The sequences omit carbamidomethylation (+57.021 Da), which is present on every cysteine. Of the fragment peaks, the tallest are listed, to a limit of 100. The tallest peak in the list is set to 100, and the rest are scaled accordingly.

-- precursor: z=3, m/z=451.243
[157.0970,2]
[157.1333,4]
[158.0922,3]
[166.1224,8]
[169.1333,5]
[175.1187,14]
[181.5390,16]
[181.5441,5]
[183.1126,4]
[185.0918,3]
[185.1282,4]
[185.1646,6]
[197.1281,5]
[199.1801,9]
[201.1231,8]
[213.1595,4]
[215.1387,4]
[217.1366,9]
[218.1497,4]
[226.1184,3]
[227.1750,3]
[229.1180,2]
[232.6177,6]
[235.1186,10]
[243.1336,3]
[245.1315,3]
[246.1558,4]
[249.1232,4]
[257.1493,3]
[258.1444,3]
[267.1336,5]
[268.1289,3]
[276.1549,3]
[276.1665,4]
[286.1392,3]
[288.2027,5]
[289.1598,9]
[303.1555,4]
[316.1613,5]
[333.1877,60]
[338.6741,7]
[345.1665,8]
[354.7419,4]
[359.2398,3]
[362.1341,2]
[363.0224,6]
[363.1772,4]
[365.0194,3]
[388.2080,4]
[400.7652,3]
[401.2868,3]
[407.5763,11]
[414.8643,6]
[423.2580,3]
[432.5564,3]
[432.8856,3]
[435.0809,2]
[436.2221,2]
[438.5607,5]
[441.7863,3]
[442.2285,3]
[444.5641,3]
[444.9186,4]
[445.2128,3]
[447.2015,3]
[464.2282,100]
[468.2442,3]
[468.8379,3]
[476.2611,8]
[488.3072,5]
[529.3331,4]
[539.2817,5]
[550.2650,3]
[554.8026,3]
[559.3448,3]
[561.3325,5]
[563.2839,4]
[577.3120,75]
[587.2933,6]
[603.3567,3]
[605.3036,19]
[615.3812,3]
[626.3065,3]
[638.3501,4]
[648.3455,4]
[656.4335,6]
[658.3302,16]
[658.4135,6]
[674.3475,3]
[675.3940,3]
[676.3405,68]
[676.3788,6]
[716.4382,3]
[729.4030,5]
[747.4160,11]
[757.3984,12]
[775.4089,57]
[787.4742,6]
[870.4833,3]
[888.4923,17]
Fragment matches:
* 175.1187 = y1
* 276.1665 = y2
* 333.1877 = y3
* 464.2282 = y4
* 232.6177 = y4++
* 577.3120 = y5
* 289.1598 = y5++
* 676.3788 = y6
* 747.4160 = y7
* 235.1186 = b2
* 363.1772 = b3
* 476.2611 = b4
* 605.3036 = b5
* 303.1555 = b5++
* 676.3405 = b6
* 338.6741 = b6++
* 775.4089 = b7
* 388.2080 = b7++
* 888.4923 = b8
* 158.0922 = y1-NH3
* 316.1613 = y3-NH3
* 447.2015 = y4-NH3
* 729.4030 = y7-H2O
* 345.1665 = b3-H2O
* 587.2933 = b5-H2O
* 658.3302 = b6-H2O
* 757.3984 = b7-H2O
* 870.4833 = b8-H2O
* 648.3455 = a6
* 185.1646 = int. VL-CO
* 213.1595 = int. VL
* 215.1387 = int. LE-CO
* 217.1366 = int. LM-CO
* 226.1184 = int. PQ
* 243.1336 = int. LE
* 245.1315 = int. LM
* 442.2285 = int. QLEA
* 468.2442 = int. PQLE
* 539.2817 = int. PQLEA
* 638.3501 = int. PQLEAV
Proposed peptide: HPQLEAVLMGTR
Confidence in the match: confident, 99%
Mods: none
Formula: C58H98N18O17S
Monoisotopic mass: 1350.7078 Da
Bond coverage: 10 of 11
From protein: FAD synthase (FLAD1, Q8NFF5)
Taxon: Homo sapiens
Precursor neutral mass: 1350.707 Da
Residues whose order the peaks leave open: H1-P2

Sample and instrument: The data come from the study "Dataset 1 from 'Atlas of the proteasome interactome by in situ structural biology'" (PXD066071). Material from Homo sapiens was analysed. The sample: treatment: in situ SDA crosslinking with UV; fraction: SEC fraction 10. The proteins underwent trypsin digestion. Spectra from Orbitrap Eclipse.